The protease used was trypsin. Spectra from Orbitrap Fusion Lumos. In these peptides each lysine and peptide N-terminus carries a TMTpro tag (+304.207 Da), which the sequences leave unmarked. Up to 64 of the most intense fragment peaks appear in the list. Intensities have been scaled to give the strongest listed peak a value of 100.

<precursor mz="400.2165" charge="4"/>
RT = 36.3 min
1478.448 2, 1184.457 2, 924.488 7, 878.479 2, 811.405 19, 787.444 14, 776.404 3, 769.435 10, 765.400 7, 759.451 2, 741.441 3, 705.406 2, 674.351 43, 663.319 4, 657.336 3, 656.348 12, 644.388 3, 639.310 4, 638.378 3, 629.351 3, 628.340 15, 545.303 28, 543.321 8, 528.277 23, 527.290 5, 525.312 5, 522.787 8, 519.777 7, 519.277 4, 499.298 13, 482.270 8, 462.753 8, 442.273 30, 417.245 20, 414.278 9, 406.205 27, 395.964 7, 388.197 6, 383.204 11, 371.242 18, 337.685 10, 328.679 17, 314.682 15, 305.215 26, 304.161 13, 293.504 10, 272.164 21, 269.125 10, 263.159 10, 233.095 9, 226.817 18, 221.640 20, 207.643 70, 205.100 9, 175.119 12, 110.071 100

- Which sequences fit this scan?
  HTMIHEQIT[Formyl]R (prob. 90%)

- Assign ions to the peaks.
  110.071: H immonium
175.119: y1
205.100: int TM-CO
221.640: b1^2+
233.095: int TM
263.159: b2-H2O^2+
272.164: b2^2+
304.161: y2
305.215: intact tag
328.679: b3-H2O^2+
337.685: b3^2+
395.964: prec-NH3^4+
406.205: y6^2+
414.278: a1
417.245: y3
442.273: b1
462.753: b5^2+
525.312: b2-H2O
527.290: y4-H2O
543.321: b2
545.303: y4
656.348: b3-H2O
759.451: a4
769.435: b4-H2O
787.444: b4
811.405: y6

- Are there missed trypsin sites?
  Zero.

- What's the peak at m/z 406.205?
  The ion y6^2+ accounts for m/z 406.205: the last 6 residues (HEQITR), charge 2+.